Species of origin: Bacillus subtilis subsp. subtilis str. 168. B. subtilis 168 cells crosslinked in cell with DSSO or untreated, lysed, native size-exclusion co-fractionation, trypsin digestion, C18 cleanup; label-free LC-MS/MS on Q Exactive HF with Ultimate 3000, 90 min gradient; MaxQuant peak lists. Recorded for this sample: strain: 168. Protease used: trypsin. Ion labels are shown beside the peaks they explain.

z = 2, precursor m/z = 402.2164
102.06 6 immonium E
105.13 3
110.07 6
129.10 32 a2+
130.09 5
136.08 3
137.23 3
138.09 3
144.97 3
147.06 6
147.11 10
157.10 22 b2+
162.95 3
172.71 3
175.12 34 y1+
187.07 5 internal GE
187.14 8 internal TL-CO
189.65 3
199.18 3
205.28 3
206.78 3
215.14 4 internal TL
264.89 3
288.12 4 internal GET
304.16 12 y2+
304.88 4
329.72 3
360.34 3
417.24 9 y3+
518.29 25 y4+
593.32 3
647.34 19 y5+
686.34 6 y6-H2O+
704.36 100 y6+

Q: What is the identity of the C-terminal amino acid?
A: It is arginine (R).

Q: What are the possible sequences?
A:
1. VGETLER	99%